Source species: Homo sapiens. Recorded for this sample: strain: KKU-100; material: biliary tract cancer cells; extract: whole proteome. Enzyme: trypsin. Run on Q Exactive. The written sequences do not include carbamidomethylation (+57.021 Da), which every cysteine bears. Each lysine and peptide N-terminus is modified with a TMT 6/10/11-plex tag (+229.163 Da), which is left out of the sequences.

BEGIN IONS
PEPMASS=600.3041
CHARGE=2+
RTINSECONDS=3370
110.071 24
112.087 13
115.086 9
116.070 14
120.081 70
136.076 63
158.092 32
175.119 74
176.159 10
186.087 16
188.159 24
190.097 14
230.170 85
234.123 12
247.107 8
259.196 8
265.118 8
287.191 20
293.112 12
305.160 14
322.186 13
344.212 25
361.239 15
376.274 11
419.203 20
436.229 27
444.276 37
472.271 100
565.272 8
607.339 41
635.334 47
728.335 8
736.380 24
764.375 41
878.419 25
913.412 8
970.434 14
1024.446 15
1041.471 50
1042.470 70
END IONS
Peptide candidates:
1. GGQYENFR | 99%
Modifications: only the fixed ones; Molecular formula: C50[13C]4H79N14[15N]O16; Calculated mass: 1198.5934 Da; Matched intensity: 74%; Backbone bonds with an ion: 7 of 7; Protein: Zinc finger CCCH domain-containing protein 18 (ZC3H18, Q86VM9); Residues: 382-389; Neutral mass: 1198.594 Da; Residues the ladder does not order: none
Peak assignments: 472.271: b3, 230.170: tag ion, 175.119: y1, 120.081: imm F, 136.076: imm Y, 635.334: b4, 764.375: b5, 607.339: a4, 444.276: a3, 158.092: y1-NH3, 436.229: y3, 878.419: b6, 344.212: b2, 736.380: a5, 287.191: b1, 419.203: y3-NH3, 186.087: GQ internal, 305.160: y2-NH3, 322.186: y2, 112.087: imm R-NH3, 293.112: YE internal, 259.196: a1, 265.118: YE-CO internal, 913.412: y7, 565.272: y4, 728.335: y5